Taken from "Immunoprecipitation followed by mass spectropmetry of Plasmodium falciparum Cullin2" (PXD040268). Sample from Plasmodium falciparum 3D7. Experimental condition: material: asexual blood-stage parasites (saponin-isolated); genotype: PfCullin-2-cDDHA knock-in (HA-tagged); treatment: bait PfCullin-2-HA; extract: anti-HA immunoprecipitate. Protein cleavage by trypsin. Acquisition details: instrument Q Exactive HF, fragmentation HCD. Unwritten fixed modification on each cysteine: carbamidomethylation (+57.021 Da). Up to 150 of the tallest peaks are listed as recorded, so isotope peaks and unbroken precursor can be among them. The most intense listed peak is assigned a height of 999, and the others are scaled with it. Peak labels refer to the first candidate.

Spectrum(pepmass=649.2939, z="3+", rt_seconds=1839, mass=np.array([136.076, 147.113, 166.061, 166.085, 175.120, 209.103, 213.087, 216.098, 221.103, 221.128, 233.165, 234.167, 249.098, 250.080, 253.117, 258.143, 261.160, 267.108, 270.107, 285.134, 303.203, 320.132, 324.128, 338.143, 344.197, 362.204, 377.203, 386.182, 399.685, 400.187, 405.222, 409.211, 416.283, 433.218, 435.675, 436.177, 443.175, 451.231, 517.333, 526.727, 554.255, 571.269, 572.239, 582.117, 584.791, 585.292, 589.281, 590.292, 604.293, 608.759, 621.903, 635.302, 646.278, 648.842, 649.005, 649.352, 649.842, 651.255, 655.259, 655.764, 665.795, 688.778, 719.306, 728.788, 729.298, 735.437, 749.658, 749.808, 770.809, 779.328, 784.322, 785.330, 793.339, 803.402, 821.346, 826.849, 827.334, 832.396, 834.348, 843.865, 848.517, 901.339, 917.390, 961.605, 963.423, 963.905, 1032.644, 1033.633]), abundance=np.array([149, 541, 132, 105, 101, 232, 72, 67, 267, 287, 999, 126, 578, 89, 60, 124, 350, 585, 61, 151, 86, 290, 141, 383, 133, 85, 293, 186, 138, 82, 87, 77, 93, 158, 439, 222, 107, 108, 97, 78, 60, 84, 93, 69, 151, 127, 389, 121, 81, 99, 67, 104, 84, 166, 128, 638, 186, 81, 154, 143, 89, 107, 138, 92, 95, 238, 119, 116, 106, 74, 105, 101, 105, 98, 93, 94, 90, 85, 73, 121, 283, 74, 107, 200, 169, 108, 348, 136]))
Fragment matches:
ion	m/z
y1 +K	147.11
y3 +TE	377.20
y5 +PD	589.28
y7 +TL	803.40
y12++	719.31
b2 +LF	261.16
b3 +T	362.20
b7++	435.68
b9++ +IC	572.24
y2-H2O	258.14
y5-H2O	571.27
y13-NH3++	784.32
y14-H2O++	834.35
b3-H2O	344.20
b14-H2O++	826.85
a2	233.17
internal TFH	386.18
internal PDTE	443.18
a2 isotope	234.17
b7++ isotope	436.18
Possible sequences:
  LFTFHADICTLPDTEK + a calcium ion in place of two protons (+37.947 Da) (site open)	high
Taxon: Bos taurus